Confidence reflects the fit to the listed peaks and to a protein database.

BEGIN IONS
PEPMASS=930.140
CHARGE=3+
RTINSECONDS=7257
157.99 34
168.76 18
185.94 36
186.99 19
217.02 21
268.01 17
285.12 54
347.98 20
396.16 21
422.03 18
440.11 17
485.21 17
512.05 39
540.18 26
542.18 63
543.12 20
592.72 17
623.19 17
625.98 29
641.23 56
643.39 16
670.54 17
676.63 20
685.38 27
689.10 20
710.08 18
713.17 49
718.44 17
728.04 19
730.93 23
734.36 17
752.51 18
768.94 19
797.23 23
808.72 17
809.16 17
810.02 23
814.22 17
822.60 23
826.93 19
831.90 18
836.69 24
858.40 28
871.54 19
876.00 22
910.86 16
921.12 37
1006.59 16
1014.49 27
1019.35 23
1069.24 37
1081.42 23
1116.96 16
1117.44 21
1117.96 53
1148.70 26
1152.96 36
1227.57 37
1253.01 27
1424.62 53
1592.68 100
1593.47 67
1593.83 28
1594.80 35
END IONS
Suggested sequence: NAVAEAPVTEDVPAPFVFTDSAADKVK, probable
PTMs: none
Formula: C125H194N30O42
Monoisotopic mass: 2787.3967 Da
Cleavages seen: 9 of 26
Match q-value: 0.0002
From protein: Putative iron-sulfur cluster insertion protein ErpA (erpA, Q0KED6)
Taxon: Cupriavidus necator
Order not fixed by the main ion series: N1-A2, A4-E5, P7-V8, T9-V12, P13-A14, P15-V17, F18-D20, S21-K27
Labelled peaks:
| m/z | ion |
|---|---|
| 1592.68 | y15 |
| 542.18 | y5-H2O |
| 285.12 | b3 |
| 1424.62 | y13 |
| 713.17 | y13 2+ |
| 185.94 | b2 |
| 1152.96 | y22 2+ |
| 157.99 | a2 |
| 1253.01 | y24 2+ |
| 1019.35 | y19 2+ |
| 1081.42 | y10 |
| 797.23 | y15 2+ |
| 1117.44 | y21 2+ |
| 543.12 | y5-H2O 13C |
| 768.94 | y22 3+ |
| 485.21 | b5 |
| 734.36 | b8-H2O |
| 268.01 | b3-NH3 |
| 718.44 | y7 |

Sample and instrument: Sample: Cupriavidus necator H16. Experimental condition: strain: H16 (ATCC 17699); material: cell pellet; medium: defined minimal medium DSM 55 modified. Digestion: trypsin. Mass spectrometer used: Orbitrap Fusion Lumos. Expect fragment mass errors of up to 0.5 m/z.